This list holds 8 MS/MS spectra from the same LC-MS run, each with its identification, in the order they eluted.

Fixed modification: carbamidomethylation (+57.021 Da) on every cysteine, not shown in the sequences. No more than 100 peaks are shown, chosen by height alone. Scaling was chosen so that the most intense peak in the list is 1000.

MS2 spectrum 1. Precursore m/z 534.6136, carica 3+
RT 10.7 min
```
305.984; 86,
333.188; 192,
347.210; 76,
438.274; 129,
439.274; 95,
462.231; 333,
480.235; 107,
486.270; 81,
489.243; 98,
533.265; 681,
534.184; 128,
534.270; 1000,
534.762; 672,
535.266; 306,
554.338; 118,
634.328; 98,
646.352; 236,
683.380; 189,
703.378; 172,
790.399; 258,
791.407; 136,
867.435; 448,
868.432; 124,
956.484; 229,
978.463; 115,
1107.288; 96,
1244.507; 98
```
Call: IRGVQEESGLAETGR, 99%
Matched peaks: 333.188 y3; 462.231 y4; 554.338 b5; 646.352 y6; 683.380 b6; 703.378 y7; 790.399 y8; 791.407 y8 iso1; 956.484 b9

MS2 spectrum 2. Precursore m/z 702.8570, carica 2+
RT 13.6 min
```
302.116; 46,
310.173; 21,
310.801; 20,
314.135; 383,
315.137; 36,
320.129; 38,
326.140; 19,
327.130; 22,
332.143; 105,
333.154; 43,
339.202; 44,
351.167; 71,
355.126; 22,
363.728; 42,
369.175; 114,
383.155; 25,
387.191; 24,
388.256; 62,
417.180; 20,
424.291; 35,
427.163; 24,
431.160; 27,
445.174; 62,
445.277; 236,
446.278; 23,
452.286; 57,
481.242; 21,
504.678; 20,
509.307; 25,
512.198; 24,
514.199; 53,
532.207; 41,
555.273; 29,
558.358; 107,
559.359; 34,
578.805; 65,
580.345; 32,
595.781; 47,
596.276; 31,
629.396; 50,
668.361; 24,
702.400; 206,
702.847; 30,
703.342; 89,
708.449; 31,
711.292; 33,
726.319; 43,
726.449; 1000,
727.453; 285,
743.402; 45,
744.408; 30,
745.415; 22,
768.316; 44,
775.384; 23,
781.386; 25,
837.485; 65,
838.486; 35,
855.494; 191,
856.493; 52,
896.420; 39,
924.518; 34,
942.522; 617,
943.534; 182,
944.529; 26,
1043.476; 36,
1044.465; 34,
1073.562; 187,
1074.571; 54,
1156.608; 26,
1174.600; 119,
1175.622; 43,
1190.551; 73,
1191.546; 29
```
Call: ETTMSEPALGIGAK, 99%
Matched peaks: 302.116 internal TMS-H2O; 314.135 b3-H2O; 315.137 b3-H2O iso1; 320.129 internal TMS; 332.143 b3; 339.202 internal PALG; 363.728 y8++; 388.256 y4; 445.174 b4-H2O; 445.277 y5; 446.278 y5 iso1; 452.286 internal PALGI; 509.307 internal PALGIG; 532.207 b5-H2O; 558.358 y6; 559.359 y6 iso1; 578.805 y12-H2O++; 629.396 y7; 726.449 y8; 727.453 y8 iso1; 837.485 y9-H2O; 838.486 y9-H2O iso1; 855.494 y9; 856.493 y9 iso1; 924.518 y10-H2O; 942.522 y10; 943.534 y10 iso1; 1073.562 y11; 1074.571 y11 iso1; 1156.608 y12-H2O; 1174.600 y12

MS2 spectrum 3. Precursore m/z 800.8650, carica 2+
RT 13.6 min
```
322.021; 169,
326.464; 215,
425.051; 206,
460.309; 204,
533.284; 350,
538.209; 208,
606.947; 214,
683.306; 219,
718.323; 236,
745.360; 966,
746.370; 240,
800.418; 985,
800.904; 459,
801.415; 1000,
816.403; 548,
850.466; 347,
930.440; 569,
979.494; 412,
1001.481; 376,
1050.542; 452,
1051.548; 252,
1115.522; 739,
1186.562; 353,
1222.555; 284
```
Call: GGNWANANAPDFNPR, 99%
Matched peaks: 533.284 y4; 745.360 y6; 746.370 y6 iso1; 816.403 y7; 930.440 y8; 1001.481 y9; 1115.522 y10; 1186.562 y11

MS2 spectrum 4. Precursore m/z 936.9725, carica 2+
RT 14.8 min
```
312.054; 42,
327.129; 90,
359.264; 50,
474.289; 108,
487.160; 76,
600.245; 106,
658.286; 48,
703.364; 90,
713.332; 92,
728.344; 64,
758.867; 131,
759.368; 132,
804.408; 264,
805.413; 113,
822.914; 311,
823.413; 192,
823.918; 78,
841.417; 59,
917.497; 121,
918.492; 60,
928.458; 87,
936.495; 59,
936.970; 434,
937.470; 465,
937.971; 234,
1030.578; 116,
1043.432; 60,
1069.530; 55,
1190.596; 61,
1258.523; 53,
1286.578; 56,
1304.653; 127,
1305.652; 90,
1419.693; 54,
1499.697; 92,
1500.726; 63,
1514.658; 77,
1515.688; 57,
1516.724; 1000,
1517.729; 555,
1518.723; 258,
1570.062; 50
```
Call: DIKPDNCLITNDDVLK, 99%
Matched peaks: 327.129 internal PDN; 359.264 y3; 474.289 y4; 487.160 internal PDNC; 600.245 internal PDNCL; 703.364 y6; 758.867 y13++; 759.368 y13++ iso1; 804.408 y7; 805.413 y7 iso1; 822.914 y14++; 823.413 y14++ iso1; 823.918 y14++ iso2; 917.497 y8; 928.458 parent-NH3++; 936.970 parent++; 937.470 parent++ iso1; 937.971 parent++ iso2; 1030.578 y9; 1069.530 b9; 1190.596 y10; 1304.653 y11; 1305.652 y11 iso1; 1419.693 y12; 1499.697 y13-NH3; 1514.658 b13; 1516.724 y13; 1517.729 y13 iso1; 1518.723 y13 iso2

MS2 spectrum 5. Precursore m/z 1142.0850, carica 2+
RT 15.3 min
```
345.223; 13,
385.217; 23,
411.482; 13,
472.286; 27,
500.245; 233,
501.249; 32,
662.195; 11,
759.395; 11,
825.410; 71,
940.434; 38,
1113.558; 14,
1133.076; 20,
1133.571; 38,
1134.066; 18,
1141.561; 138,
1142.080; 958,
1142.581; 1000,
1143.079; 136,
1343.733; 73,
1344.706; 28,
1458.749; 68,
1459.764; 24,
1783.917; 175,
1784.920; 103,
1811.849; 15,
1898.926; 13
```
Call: IRDDPIDDLQSQSSQIPLSR, 90%
Matched peaks: 385.217 b3; 472.286 y4; 500.245 b4; 501.249 b4 iso1; 825.410 b7; 940.434 b8; 1133.076 parent-H2O++; 1133.571 parent-NH3++; 1134.066 parent-NH3++ iso1; 1142.080 parent++; 1142.581 parent++ iso1; 1143.079 parent++ iso2; 1343.733 y12; 1458.749 y13; 1459.764 y13 iso1; 1783.917 y16; 1784.920 y16 iso1; 1811.849 b16; 1898.926 y17

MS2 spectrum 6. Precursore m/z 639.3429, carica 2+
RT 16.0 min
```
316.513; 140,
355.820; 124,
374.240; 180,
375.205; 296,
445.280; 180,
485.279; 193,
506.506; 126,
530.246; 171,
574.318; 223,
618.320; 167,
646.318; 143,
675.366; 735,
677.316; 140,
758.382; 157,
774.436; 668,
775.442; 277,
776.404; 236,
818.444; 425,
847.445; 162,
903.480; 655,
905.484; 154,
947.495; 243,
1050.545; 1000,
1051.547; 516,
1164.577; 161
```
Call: NLFEVTEAVQK, 99%
Matched peaks: 374.240 y3; 375.205 b3; 445.280 y4; 574.318 y5; 675.366 y6; 774.436 y7; 775.442 y7 iso1; 903.480 y8; 1050.545 y9; 1051.547 y9 iso1

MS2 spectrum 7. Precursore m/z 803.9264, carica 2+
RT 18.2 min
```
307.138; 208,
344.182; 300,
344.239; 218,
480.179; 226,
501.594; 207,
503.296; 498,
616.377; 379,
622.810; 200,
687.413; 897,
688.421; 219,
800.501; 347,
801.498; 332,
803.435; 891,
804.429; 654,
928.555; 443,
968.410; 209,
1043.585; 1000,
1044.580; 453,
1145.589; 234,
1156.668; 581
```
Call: GYTELDQLAINTIR, 99%
Matched peaks: 344.182 internal TEL; 503.296 y4; 616.377 y5; 687.413 y6; 688.421 y6 iso1; 800.501 y7; 801.498 y7 iso1; 928.555 y8; 1043.585 y9; 1044.580 y9 iso1; 1156.668 y10

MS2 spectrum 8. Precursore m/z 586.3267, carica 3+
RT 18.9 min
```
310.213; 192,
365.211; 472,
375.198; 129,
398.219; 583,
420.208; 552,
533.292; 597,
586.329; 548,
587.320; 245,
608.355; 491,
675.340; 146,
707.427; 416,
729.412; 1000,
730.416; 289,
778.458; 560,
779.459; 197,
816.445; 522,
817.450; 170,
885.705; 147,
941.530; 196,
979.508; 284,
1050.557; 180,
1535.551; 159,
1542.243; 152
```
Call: IHFPLVAYSPVISADK, 99%
Matched peaks: 310.213 internal PLV; 365.211 y7++; 398.219 b3; 420.208 y4; 533.292 y5; 586.329 parent+++; 608.355 b5; 707.427 b6; 729.412 y7; 730.416 y7 iso1; 778.458 b7; 779.459 b7 iso1; 816.445 y8; 817.450 y8 iso1; 941.530 b8; 979.508 y9

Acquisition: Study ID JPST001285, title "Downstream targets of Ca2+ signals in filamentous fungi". Mycelial lysates of GFP-tagged strains were immunoprecipitated with GFP-trap. Co-precipitated proteins were checked by SDS-PAGE and identified by LC-MS/MS on a Q Exactive. Experimental condition: organism: Aspergillus nidulans. Cleavage enzyme: trypsin. The mass spectrometer used was Q Exactive, with HCD as the fragmentation method.